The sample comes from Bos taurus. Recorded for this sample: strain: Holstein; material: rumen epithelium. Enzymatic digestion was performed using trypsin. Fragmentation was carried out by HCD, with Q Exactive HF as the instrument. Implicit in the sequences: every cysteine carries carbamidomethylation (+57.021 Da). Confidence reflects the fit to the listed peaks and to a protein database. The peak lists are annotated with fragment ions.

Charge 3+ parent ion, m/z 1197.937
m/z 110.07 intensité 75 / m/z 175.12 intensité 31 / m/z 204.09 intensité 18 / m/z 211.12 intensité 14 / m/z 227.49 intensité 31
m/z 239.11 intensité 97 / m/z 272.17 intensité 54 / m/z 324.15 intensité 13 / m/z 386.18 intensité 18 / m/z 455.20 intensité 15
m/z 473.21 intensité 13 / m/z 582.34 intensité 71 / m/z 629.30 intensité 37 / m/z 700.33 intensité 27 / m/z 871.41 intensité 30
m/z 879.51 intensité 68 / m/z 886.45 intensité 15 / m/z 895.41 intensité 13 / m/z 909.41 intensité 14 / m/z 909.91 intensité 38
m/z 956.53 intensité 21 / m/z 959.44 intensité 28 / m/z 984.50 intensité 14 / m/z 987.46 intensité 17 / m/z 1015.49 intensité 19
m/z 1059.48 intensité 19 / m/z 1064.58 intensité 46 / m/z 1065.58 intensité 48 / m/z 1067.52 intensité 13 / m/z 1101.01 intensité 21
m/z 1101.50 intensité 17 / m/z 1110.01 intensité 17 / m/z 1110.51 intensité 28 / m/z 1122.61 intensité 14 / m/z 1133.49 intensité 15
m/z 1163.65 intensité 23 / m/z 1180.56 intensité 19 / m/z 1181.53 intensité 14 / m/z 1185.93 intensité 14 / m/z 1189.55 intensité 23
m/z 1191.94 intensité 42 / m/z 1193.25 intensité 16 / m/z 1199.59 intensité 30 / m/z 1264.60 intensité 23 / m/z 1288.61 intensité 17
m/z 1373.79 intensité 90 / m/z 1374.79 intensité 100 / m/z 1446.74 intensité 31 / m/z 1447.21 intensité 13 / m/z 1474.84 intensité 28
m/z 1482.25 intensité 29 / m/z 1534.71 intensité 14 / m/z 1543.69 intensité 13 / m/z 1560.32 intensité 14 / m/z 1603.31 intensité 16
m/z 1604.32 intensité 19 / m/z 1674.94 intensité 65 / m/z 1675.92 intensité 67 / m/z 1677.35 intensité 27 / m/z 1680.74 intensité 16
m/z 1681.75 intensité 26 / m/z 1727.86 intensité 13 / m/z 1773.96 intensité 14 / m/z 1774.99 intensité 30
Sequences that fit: unassigned